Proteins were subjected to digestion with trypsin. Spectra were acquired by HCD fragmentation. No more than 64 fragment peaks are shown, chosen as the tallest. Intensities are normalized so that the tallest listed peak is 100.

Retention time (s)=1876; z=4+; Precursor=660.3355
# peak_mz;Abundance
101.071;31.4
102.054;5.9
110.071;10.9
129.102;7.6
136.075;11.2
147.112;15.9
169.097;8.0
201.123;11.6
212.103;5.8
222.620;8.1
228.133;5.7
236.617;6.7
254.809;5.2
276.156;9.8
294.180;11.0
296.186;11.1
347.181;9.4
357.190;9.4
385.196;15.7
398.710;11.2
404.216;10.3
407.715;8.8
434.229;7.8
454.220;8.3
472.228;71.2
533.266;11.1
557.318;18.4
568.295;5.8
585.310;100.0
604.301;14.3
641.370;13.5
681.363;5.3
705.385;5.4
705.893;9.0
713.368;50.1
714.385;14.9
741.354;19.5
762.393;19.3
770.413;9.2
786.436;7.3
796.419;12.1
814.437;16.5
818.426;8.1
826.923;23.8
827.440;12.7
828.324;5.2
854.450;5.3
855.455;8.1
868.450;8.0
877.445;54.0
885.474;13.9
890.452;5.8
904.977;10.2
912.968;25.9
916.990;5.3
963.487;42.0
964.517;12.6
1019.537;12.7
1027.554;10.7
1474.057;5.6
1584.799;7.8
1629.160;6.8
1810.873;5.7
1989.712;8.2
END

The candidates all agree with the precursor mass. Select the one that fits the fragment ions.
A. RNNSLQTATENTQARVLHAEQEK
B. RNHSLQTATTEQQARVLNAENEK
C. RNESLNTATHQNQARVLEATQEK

Answer A: RNNSLQTATENTQARVLHAEQEK. Matched b and y fragment ions: 20 for A, 2 for B and 4 for C.

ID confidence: 99%
Ions assigned: 101.071 -> Q immonium | 102.054 -> E immonium | 110.071 -> H immonium | 129.102 -> y1-H2O | 147.112 -> y1 | 201.123 -> int. SL | 236.617 -> b4++ | 276.156 -> y2 | 357.190 -> b6++ | 385.196 -> b3 | 398.710 -> b7-H2O++ | 404.216 -> y3 | 407.715 -> b7++ | 434.229 -> b8-H2O++ | 454.220 -> b4-H2O | 472.228 -> b4 | 533.266 -> y4 | 557.318 -> a5 | 585.310 -> b5 | 604.301 -> y5 | 705.385 -> y12++ | 705.893 -> y12++ M+1 | 713.368 -> b6 | 741.354 -> y6 | 762.393 -> y13++ | 796.419 -> b7-H2O | 826.923 -> y14++ | 854.450 -> y7 | 868.450 -> y15-H2O++ | 877.445 -> y15++ | 912.968 -> y16++ | 963.487 -> y17++